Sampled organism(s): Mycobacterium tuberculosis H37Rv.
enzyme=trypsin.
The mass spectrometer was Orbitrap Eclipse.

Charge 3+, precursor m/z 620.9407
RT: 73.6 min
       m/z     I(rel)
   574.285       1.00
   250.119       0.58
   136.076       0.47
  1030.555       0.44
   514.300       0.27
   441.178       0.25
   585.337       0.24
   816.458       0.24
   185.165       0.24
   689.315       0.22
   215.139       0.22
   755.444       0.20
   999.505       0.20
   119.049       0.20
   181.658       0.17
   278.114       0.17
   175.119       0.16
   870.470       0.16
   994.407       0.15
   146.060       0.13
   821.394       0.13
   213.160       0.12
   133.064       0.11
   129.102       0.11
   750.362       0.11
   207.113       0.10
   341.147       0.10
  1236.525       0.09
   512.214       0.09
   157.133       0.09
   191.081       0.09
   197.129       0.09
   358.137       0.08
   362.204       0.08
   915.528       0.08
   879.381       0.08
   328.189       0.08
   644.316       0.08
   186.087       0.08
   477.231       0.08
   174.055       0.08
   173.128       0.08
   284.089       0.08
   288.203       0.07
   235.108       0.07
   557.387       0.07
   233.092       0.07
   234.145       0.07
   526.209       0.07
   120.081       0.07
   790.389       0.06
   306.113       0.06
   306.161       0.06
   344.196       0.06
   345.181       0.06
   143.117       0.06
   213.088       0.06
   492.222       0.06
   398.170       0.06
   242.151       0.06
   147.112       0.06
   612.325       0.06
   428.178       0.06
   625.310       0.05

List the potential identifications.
{"NYYALGGQDW[Trp->Kynurenin]DPDQSK": "90%"}

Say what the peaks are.
129.102 y1-H2O, 136.076 imm. Y, 147.112 y1, 234.145 y2, 242.151 int(ALG), 250.119 a2, 278.114 b2, 341.147 int(PDQ), 344.196 y3-H2O, 345.181 y3-NH3, 358.137 int(GGQD), 362.204 y3, 398.170 int(YYA), 428.178 int(PDQS), 441.178 b3, 477.231 y4, 512.214 b4, 574.285 y5, 625.310 b5, 689.315 y6, 879.381 y7, 994.407 y8, 1236.525 y11

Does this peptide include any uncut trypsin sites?
Missed cleavages: none.

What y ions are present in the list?
y1, y2, y3, y4, y5, y6, y7, y8 and y11.